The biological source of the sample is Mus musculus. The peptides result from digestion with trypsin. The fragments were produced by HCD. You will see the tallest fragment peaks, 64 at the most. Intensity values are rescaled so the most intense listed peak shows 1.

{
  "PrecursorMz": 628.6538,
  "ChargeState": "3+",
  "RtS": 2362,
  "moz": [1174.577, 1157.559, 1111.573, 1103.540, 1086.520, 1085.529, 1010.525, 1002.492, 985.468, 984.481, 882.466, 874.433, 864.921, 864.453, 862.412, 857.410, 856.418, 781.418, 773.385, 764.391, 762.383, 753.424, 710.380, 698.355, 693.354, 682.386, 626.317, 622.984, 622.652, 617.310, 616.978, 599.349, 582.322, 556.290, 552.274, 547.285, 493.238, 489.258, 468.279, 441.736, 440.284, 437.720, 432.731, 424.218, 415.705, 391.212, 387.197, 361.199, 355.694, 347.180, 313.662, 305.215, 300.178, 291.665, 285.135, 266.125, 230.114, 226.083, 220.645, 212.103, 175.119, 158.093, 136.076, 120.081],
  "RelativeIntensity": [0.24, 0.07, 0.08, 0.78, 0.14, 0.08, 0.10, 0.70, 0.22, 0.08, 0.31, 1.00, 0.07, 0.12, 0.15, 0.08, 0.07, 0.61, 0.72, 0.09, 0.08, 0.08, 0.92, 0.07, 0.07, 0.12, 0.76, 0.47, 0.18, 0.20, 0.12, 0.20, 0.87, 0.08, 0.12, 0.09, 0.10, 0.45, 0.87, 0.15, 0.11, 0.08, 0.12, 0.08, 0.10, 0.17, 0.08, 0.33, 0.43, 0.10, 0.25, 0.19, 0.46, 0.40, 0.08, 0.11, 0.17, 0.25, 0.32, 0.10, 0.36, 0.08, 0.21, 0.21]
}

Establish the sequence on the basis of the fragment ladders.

Taking the precursor at m/z 628.6538 with its charge of 3+, we get a neutral mass of 1882.940 Da.

The y ladder begins at 19.018 (water plus a proton) and is read from the C-terminus:
y1 175.119: +156.101 = R
y2 361.199: +186.080 = W
y3 489.258: +128.059 = Q
y4 626.317: +137.059 = H
y5 773.385: +147.068 = F
y6 874.433: +101.048 = T
y7 1002.492: +128.059 = Q
y8 1103.540: +101.048 = T
y9 1174.577: +71.037 = A
From the final y ion to the whole peptide (MH+): 709.37 = a stretch that the mass alone does not identify

b fragments, read from the N-terminus, starting with one proton (1.007):
b1 468.279: +467.272 = Y with the terminal +304.21
b2 582.322: +114.043 = N
b3 710.380: +128.058 = Q
b4 781.418: +71.038 = A
b5 882.466: +101.048 = T
b6 1010.525: +128.059 = Q
b7 1111.573: +101.048 = T

Match = (tmtpro)-YNQATQTFHQWR, mass (calc.) = 1882.940 Da.

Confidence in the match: very high, 99%
Fragment matches: 120.08: imm F, 136.08: imm Y, 158.09: y1-17, 175.12: y1, 212.10: internal-TQ-18, 230.11: internal-TQ, 266.13: internal-HQ, 285.14: internal-FH, 305.22: cleaved tag, 313.66: y4^2, 361.20: y2, 387.20: y5^2, 437.72: y6^2, 440.28: a1, 468.28: b1, 489.26: y3, 493.24: y7-17^2, 552.27: y8^2, 582.32: b2, 622.65: precursor-18^3, 622.98: precursor-17^3, 626.32: y4, 682.39: a3, 693.35: b3-17, 698.36: b9^2, 710.38: b3, 753.42: a4, 762.38: b10^2, 764.39: b4-17, 773.39: y5, 781.42: b4, 856.42: y6-18, 857.41: y6-17, 864.45: b5-18, 874.43: y6, 882.47: b5, 984.48: y7-18, 985.47: y7-17, 1002.49: y7, 1010.53: b6, 1085.53: y8-18, 1086.52: y8-17, 1103.54: y8, 1111.57: b7, 1157.56: y9-17, 1174.58: y9